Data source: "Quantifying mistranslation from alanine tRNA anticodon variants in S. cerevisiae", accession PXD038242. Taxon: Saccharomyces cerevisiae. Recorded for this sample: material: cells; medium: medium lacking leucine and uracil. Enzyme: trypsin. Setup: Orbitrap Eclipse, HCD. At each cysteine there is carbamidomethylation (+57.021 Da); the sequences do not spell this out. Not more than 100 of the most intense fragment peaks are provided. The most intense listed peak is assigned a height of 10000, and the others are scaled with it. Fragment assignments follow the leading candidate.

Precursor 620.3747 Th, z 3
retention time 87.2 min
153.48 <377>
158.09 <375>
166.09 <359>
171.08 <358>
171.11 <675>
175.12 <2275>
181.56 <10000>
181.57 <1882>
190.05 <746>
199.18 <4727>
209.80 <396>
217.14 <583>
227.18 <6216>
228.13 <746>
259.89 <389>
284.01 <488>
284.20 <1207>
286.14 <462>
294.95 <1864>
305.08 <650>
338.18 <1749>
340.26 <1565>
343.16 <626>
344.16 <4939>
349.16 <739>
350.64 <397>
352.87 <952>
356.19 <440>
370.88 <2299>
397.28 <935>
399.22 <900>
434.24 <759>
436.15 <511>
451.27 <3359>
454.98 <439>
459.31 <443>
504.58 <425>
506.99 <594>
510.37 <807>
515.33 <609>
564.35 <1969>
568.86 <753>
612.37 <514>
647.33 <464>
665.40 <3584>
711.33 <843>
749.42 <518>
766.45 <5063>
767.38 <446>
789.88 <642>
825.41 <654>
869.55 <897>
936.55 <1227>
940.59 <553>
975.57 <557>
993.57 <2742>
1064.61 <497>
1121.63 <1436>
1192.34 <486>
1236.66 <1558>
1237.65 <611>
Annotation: y1 +R 175.12, y2 +Y 338.18, y3 +L 451.27, y4 +I 564.35, y5 +T 665.40, y6 +T 766.45, y7 +K(ac) 936.55, y8 +G 993.57, y9 +A 1064.61, y10 +G 1121.63, y11 +D 1236.66, b2 +IL 227.18, b3 +I 340.26, b5 +LG 510.37, y1-NH3 158.09, y3-NH3 434.24, y6-NH3 749.42, y8-H2O 975.57, a2 199.18, int LG 171.11, int GK(ac) 228.13, int ILG 284.20, int GLD 286.14, int GLDG 343.16, int GAGK(ac) 356.19, int LILG 397.28, int LGLD 399.22
Call: ILILGLDGAGK(ac)TTILYR - 99%
Elemental formula: C86H147N21O24
Precursor error: +5.1 ppm
Matched intensity: 56%
Backbone bonds with an ion: 14 of 16
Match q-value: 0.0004
Source protein: ADP-ribosylation factor-like protein 1 (ARL1, P38116)
Protein's organism: Saccharomyces cerevisiae
Order taken from the database: L4-G5